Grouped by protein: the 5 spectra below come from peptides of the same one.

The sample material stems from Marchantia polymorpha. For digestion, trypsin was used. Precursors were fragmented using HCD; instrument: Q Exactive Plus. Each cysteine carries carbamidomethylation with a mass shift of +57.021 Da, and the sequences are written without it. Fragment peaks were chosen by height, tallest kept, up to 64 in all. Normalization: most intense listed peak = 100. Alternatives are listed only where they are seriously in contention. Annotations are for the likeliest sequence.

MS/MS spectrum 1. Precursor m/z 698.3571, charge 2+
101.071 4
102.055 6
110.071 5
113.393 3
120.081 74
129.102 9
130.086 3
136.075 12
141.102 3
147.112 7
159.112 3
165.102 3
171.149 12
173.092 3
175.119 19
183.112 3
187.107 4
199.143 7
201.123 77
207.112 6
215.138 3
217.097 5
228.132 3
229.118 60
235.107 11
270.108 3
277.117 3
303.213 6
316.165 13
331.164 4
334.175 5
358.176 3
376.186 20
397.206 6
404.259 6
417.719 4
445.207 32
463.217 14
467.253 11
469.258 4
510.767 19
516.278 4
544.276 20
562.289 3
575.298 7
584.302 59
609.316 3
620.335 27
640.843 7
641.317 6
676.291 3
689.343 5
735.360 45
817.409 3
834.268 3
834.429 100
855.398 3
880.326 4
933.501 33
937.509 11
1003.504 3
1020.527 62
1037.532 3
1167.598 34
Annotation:
y1 +R 175.119
y2 +K 303.213
y3 +T 404.259
y5 +SE 620.335
y6 +D 735.360
y7 +V 834.429
y7^2 417.719
y8 +V 933.501
y8^2 467.253
y9 +S 1020.527
y9^2 510.767
y10 +F 1167.598
y10^2 584.302
y11^2 +I 640.843
b2 +DI 229.118
b3 +F 376.186
b4 +S 463.217
b5 +V 562.289
y4-NH3 516.278
y7-NH3 817.409
y9-NH3 1003.504
y10-H2O^2 575.298
b3-H2O 358.176
b4-H2O 445.207
b5-H2O 544.276
a2 201.123
internal SV-CO 159.112
internal VV-CO 171.149
internal SV 187.107
internal VV 199.143
internal FS-CO 207.112
internal FS-H2O 217.097
internal FS 235.107
internal FSV-H2O 316.165
internal FSV 334.175
imm(E) 102.055
imm(F) 120.081
Matches: {"DIFSVVDSETKR": "99%"}

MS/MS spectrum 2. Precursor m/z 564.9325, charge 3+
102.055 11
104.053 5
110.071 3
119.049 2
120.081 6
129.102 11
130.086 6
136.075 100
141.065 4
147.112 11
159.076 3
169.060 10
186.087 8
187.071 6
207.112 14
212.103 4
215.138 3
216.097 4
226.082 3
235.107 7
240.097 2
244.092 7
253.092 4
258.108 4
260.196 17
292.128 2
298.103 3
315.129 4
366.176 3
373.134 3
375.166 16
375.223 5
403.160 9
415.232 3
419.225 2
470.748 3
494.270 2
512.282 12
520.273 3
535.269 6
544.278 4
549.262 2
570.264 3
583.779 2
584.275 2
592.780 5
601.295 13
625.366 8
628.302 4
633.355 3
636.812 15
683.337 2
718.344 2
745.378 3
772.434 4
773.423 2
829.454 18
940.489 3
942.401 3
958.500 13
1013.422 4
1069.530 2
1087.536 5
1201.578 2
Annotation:
y1 +K 147.112
y2 +L 260.196
y3 +D 375.223
y4 +H 512.282
y5 +L 625.366
y6 +F 772.434
y7 +G 829.454
y7^2 415.232
y8 +E 958.500
y9 +E 1087.536
y9^2 544.278
y10 +N 1201.578
y10^2 601.295
y11^2 +A 636.812
y12^2 +Y 718.344
b2 +EG 187.071
b3 +A 258.108
y1-H2O 129.102
y1-NH3 130.086
y4-H2O 494.270
y8-H2O 940.489
y8-H2O^2 470.748
y9-H2O 1069.530
y9-H2O^2 535.269
y10-NH3^2 592.780
y11-NH3^2 628.302
b2-H2O 169.060
b3-H2O 240.097
b4-H2O 403.160
a1 102.055
a2 159.076
internal AN 186.087
internal AY-CO 207.112
internal NE-CO 216.097
internal NE-H2O 226.082
internal AY 235.107
internal NE 244.092
internal HD 253.092
internal GAY 292.128
internal ANE 315.129
internal LHD 366.176
internal NEE 373.134
imm(H) 110.071
imm(F) 120.081
imm(Y) 136.075
Matches: {"EGAYANEEGFLHDLK": "99%"}

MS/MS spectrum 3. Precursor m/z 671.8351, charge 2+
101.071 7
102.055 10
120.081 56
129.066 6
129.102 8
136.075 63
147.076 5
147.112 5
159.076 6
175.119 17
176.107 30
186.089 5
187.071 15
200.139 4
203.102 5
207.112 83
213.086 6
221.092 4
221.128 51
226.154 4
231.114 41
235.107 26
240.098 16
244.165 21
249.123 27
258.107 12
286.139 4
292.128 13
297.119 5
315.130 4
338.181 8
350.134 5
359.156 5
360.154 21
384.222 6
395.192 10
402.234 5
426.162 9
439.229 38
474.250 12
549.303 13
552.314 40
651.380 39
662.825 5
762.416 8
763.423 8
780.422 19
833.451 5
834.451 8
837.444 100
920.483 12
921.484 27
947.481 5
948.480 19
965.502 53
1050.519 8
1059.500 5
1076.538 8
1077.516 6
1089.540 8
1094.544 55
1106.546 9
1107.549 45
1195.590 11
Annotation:
y1 +R 175.119
y2 +Y 338.181
y3 +T 439.229
y4 +I 552.314
y5 +V 651.380
y6 +E 780.422
y7 +G 837.444
y8 +Q 965.502
y9 +E 1094.544
y10 +T 1195.590
b2 +FT 249.123
y6-H2O 762.416
y8-NH3 948.480
y8-H2O^2 474.250
y9-H2O 1076.538
y9-NH3 1077.516
b2-H2O 231.114
b3-H2O 360.154
a2 221.128
precursor-H2O^2 662.825
internal GE-CO 159.076
internal GE 187.071
internal EQ-H2O 240.098
internal EQ 258.107
internal GEV 286.139
internal EQG-H2O 297.119
internal EQG 315.130
internal TEQ 359.156
imm(Q) 101.071
imm(E) 102.055
imm(F) 120.081
imm(Y) 136.075
Matches: {"FTEQGEVITYR": "99%"}

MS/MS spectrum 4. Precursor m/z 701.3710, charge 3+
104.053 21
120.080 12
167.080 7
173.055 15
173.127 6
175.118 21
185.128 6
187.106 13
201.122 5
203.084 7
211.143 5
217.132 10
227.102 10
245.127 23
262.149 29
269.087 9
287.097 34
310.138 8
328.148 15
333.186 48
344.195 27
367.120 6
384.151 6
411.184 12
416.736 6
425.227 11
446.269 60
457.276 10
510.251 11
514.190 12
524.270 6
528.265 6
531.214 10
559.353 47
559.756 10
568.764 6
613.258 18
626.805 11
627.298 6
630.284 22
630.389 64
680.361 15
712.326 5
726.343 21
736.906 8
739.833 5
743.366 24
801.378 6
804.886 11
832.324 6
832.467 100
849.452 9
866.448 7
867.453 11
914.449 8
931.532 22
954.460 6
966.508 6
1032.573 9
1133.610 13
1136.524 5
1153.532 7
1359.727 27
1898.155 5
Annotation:
y1 +R 175.118
y2 +S 262.149
y3 +A 333.186
y4 +L 446.269
y5 +L 559.353
y6 +A 630.389
y8 +MA 832.467
y8^2 416.736
y9 +V 931.532
y10 +T 1032.573
y13 +PET 1359.727
y13^2 680.361
y14^2 +L 736.906
b2 +DG 173.055
b3 +N 287.097
b4 +P 384.151
b5 +F 531.214
b6 +V 630.284
b7 +L 743.366
b3-H2O 269.087
b4-NH3 367.120
b5-NH3 514.190
b6-NH3 613.258
b7-NH3 726.343
internal TV-CO 173.127
internal AL 185.128
internal TV 201.122
internal MA 203.084
internal LP 211.143
internal PF-CO 217.132
internal PE 227.102
internal PF 245.127
internal PET-H2O 310.138
internal PET 328.148
internal PFV 344.195
internal PFVL 457.276
internal PETTV 528.265
imm(M) 104.053
imm(F) 120.080
Matches: {"DGNPFVLPETTVMAALLASR": "99%"}

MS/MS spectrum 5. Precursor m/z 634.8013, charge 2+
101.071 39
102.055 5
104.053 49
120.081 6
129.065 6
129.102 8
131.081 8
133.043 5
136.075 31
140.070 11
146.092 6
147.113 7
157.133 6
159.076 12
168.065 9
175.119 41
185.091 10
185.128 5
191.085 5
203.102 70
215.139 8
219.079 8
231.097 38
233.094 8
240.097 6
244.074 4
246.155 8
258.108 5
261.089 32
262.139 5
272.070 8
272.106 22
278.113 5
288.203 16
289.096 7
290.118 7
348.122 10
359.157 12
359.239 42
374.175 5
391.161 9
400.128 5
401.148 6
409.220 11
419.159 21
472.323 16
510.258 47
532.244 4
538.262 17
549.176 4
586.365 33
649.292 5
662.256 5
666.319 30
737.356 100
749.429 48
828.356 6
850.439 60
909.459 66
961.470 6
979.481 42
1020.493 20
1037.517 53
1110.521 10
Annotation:
y1 +R 175.119
y2 +A 246.155
y3 +Y 409.220
y4 +E 538.262
y5 +Q 666.319
y6 +A 737.356
y7 +I 850.439
y8 +E 979.481
y9 +M 1110.521
b2 +AS 159.076
b3 +M 290.118
b4 +E 419.159
b5 +I 532.244
y5-NH3 649.292
y8-H2O 961.470
b3-H2O 272.106
b4-H2O 401.148
a2 131.081
a4 391.161
internal IA-CO 157.133
internal IA 185.128
internal SM-CO 191.085
internal SM 219.079
internal ME-CO 233.094
internal QE-H2O 240.097
internal QE 258.108
internal ME 261.089
internal SME 348.122
internal MEI 374.175
imm(Q) 101.071
imm(E) 102.055
imm(M) 104.053
imm(Y) 136.075
Matches: {"ASMEIAQEYAR": "99%"}

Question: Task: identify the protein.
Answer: ACT domain-containing protein (AXG93_4697s1240, A0A176VPA5).

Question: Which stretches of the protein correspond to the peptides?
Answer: DIFSVVDSETKR (187-198), DGNPFVLPETTVMAALLASR (448-467), EGAYANEEGFLHDLK (578-592), FTEQGEVITYR (867-877), ASMEIAQEYAR (1037-1047).

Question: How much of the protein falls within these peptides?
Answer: Coverage: 69 of 1146 residues, 6%.